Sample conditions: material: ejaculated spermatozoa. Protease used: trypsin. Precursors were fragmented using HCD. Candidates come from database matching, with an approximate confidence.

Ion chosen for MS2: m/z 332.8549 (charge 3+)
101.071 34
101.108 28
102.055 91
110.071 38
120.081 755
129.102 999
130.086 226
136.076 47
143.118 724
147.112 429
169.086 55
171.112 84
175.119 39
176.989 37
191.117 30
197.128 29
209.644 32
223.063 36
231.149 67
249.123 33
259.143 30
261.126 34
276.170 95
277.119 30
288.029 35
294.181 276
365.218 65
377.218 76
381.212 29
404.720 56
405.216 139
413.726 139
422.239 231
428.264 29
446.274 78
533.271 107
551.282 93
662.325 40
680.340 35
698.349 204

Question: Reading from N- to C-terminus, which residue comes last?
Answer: Residue: lysine (K).

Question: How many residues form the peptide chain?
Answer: The peptide is 9 residues long.

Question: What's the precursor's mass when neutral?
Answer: With 1.00728 as the proton mass, (m/z − 1.00728) × 3 = 995.543 Da.

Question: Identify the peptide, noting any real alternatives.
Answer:
1) GLKFEGAFK, probability 0.99

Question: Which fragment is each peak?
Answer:
101.11  imm(K)
102.06  imm(E)
120.08  imm(F)
129.10  y(1)-H2O
130.09  y(1)-NH3
143.12  a(2)
147.11  y(1)
171.11  b(2)
249.12  internal FE-CO
276.17  y(2)-H2O
277.12  internal FE
294.18  y(2)
365.22  y(3)
404.72  y(7)-H2O 2+
405.22  y(4)-NH3
413.73  y(7) 2+
422.24  y(4)
428.26  b(4)-H2O
446.27  b(4)
533.27  y(5)-H2O
551.28  y(5)
680.34  y(6)-H2O
698.35  y(6)

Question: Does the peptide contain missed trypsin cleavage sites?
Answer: 1: after K3.